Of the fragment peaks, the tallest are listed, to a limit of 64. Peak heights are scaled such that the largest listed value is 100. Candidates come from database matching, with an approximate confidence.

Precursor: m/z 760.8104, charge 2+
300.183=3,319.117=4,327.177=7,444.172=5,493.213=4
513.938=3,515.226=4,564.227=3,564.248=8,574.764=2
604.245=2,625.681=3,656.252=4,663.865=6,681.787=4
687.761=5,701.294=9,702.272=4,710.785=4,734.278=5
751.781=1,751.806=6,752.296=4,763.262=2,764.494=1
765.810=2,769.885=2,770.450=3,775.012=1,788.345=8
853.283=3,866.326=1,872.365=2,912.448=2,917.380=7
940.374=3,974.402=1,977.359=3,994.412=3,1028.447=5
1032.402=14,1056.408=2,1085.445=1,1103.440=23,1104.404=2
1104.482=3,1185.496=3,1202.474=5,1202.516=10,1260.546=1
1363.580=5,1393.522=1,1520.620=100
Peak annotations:
493.213 y4
564.248 y5
604.245 b5
681.787 y12^2
687.761 b12^2
701.294 y6
751.806 prec-18^2
752.296 prec-17^2
788.345 y7
917.380 y8
1032.402 y9
1085.445 b10
1103.440 y10
1185.496 y11-17
1202.516 y11
1520.620 prec
Ranking:
* (+57.02)-TC(+57.02)VADESHAGC(+57.02)EK (confidence 85%)
Mods: carbamidomethylation on the N-terminus, carbamidomethylation on C2 and carbamidomethylation on C11
Intensity explained: 65%
Cleavages seen: 11 of 12
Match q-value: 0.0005
Protein match: Albumin (ALB, P02769)
Position in protein: 76-88
Species: Bos taurus
Precursor neutral mass: 1519.606 Da
Order not fixed by the main ion series: C11-E12

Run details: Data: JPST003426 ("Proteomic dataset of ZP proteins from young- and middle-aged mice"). This one is from Mus musculus. The sample: material: zona pellucida from MII oocytes. Protease used: trypsin.